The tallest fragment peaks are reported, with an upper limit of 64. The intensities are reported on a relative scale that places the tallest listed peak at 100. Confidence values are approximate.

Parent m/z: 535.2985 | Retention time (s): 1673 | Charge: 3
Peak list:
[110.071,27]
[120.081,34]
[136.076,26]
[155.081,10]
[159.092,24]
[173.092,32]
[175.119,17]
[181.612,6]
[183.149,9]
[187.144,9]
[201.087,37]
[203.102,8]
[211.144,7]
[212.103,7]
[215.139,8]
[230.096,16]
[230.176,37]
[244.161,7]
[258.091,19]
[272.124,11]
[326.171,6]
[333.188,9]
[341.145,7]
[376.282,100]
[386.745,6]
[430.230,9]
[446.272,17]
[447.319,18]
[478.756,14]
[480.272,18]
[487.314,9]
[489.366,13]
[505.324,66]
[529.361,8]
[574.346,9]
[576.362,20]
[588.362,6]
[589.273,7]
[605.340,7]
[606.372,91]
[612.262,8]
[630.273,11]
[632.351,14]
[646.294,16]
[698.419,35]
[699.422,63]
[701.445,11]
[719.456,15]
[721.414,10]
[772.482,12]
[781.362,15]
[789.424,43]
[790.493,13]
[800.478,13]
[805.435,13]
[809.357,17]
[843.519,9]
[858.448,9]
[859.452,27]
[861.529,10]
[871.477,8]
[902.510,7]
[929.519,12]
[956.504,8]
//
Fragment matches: 376.282 is y1 +K(+229.16), 505.324 is y2 +E, 606.372 is y3 +T, 719.456 is y4 +L, 790.493 is y5 +A, 861.529 is y6 +A, 201.087 is b2 +AE, 272.124 is b3 +A, 630.273 is b6 +EQT, 487.314 is y2-18, 244.161 is y2-18^2+, 588.362 is y3-18, 701.445 is y4-18, 772.482 is y5-18, 386.745 is y5-18^2+, 843.519 is y6-18, 612.262 is b6-18, 173.092 is a2
Best match: AEAEQTLAALTEK(+229.16) - 0.99
Modified residues: a TMT 6/10/11-plex tag on K13; Calculated monoisotopic mass: 1602.8668 Da; Precursor mass error: +4.3 ppm; Bond coverage: 9 of 12; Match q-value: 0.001; Protein: UPF0381 protein YfcZ (yfcZ, P0AD33); Order not shown by the fragments: A1-E2, E4-T6

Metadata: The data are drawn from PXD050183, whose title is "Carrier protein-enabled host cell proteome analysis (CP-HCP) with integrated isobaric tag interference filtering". Sample origin: Escherichia coli. Recorded for this sample: strain: DH5-alpha; material: cell lysate digest; medium: LB broth. Proteolysis: trypsin. Instrument and fragmentation method: Orbitrap Fusion, HCD.